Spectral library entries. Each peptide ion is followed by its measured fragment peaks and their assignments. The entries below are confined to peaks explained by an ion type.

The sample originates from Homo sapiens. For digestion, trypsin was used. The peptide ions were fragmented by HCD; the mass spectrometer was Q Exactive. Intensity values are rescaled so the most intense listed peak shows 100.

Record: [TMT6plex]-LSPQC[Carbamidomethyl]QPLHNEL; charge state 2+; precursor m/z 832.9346
[101.071, 14.3%] [Q immonium]  [110.071, 64.5%] [H immonium]
[133.043, 19.0%] [C(cam) immonium]  [230.170, 100.0%] [cleaved tag]
[315.259, 16.6%] [a(1)]  [343.254, 28.3%] [b(1)]
[430.286, 20.2%] [b(2)]  [512.248, 11.6%] [y(4)]
[655.396, 19.1%] [b(4)]  [815.438, 16.2%] [b(5)]
[915.493, 10.9%] [a(6)]  [943.484, 32.6%] [b(6)]
[1153.628, 17.7%] [b(8)]
Confidence: very high, 99%

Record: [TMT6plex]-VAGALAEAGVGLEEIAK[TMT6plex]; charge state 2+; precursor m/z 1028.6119
[102.055, 5.2%] [E immonium]  [230.171, 100.0%] [cleaved tag]
[301.244, 25.7%] [a(1)]  [329.239, 34.1%] [b(1)]
[376.277, 51.8%] [y(1)]  [400.277, 20.4%] [b(2)]
[447.314, 33.5%] [y(2)]  [457.296, 19.1%] [b(3)]
[500.341, 9.2%] [a(4)]  [528.337, 38.3%] [b(4)]
[560.402, 15.6%] [y(3)]  [613.426, 5.6%] [a(5)]
[641.421, 28.1%] [b(5)]  [689.441, 12.5%] [y(4)]
[712.458, 26.1%] [b(6)]  [818.489, 12.2%] [y(5)]
[841.501, 32.6%] [b(7)]  [912.540, 18.0%] [b(8)]
[969.558, 21.0%] [b(9)]  [988.591, 24.4%] [y(7)]
[1020.083, 4.6%] [prec-NH3(2+)]  [1068.634, 11.0%] [b(10)]
[1144.689, 18.5%] [y(9)]  [1215.728, 15.0%] [y(10)]
[1344.762, 9.5%] [y(11)]  [1415.803, 14.5%] [y(12)]
[1727.972, 9.1%] [y(16)]
Confidence: very high, 99%

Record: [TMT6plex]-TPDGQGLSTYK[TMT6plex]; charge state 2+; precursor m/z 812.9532
[136.076, 2.2%] [Y immonium]  [230.171, 100.0%] [cleaved tag]
[303.223, 18.7%] [a(1)]  [331.218, 33.3%] [b(1)]
[376.276, 29.0%] [y(1)]  [539.341, 12.8%] [y(2)]
[543.298, 29.3%] [b(3)]  [640.385, 7.4%] [y(3)]
[647.847, 2.2%] [y(10)(2+)]  [727.419, 17.5%] [y(4)]
[803.947, 10.8%] [prec-H2O(2+)]  [840.498, 5.5%] [y(5)]
[897.528, 10.0%] [y(6)]  [1082.606, 19.5%] [y(8)]
[1294.684, 23.9%] [y(10)]
Confidence: very high, 99%